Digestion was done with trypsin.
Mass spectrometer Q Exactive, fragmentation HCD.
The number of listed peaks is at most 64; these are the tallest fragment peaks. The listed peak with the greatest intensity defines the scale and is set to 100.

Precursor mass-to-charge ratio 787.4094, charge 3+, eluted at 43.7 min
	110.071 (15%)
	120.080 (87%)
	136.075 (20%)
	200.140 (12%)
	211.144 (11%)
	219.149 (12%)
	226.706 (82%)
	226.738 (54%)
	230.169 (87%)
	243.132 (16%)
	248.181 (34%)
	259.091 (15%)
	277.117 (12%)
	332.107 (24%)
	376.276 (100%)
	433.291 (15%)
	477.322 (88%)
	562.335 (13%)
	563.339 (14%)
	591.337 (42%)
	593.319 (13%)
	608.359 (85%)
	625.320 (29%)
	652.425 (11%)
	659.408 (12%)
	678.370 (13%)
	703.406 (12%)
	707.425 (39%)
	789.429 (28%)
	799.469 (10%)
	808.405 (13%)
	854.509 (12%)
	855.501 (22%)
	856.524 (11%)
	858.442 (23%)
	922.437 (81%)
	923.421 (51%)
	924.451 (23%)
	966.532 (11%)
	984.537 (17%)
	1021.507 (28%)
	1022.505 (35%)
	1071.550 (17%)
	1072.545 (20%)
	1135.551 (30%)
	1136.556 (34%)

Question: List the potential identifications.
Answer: [TMT6plex]-M[Oxidation]TLSEDVNLEEFVMTK[TMT6plex] (firm)

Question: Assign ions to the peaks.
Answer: immonium F 120.080, intact tag 230.169, int LE 243.132, int EE 259.091, int EF 277.117, int SED 332.107, y_1 376.276, y_2 477.322, a_3 563.339, b_3 591.337, y_3 608.359, b_4 678.370, y_4 707.425, y_5 854.509, b_6-CH4SO 858.442, b_6 922.437, b_7 1021.507, b_7 isotope 1022.505, b_8-CH4SO 1071.550, b_8-CH4SO isotope 1072.545, b_8 1135.551, b_8 isotope 1136.556